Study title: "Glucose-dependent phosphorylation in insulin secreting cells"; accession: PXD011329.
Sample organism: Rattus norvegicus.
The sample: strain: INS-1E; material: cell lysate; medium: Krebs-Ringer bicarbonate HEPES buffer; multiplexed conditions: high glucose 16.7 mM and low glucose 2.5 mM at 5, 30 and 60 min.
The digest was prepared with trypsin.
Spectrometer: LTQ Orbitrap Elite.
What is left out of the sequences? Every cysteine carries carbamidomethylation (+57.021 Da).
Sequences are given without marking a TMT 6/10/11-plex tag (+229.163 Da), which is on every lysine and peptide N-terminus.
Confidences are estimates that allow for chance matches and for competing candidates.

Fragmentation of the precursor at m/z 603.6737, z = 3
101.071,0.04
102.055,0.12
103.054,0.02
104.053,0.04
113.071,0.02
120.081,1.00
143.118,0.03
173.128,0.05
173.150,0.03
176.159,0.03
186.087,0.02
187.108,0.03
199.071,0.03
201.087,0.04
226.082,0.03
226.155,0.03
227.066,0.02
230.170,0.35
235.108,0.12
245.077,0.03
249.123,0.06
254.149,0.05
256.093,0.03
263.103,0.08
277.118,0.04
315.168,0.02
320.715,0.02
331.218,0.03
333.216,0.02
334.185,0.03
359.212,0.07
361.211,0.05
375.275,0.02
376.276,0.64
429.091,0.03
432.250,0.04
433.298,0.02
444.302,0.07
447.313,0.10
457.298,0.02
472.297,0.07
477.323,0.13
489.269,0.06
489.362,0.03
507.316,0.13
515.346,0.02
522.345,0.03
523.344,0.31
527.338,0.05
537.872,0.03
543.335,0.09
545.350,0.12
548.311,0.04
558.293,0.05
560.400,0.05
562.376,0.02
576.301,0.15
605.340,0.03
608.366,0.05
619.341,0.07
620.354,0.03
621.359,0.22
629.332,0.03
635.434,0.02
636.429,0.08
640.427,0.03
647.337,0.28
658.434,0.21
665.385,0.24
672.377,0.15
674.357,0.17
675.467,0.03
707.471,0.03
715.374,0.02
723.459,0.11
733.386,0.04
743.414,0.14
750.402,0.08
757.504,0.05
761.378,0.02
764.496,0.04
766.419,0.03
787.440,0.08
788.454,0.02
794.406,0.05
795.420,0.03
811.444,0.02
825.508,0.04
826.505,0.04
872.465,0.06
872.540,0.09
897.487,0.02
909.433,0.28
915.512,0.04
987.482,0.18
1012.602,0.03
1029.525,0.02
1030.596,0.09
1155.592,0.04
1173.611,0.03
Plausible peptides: {"ELAEAEDVSIFK": "99%"}
Chemical formula: C76[13C]8H135N15[15N]2O26 | Calculated mass: 1807.9973 Da | Share of listed intensity explained: 41% | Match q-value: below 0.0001 | Order not fixed by the main ion series: E6-D7
Ion assignments: {"E immonium": 102.055, "F immonium": 120.081, "intact tag": 230.170, "a1+": 331.218, "b1+": 359.212, "y1+": 376.276, "a2+": 444.302, "b2+": 472.297, "y2+": 523.344, "b3+": 543.335, "y3+": 636.429, "b4+": 672.377, "y4+": 723.459, "b5+": 743.414, "b7+": 987.482}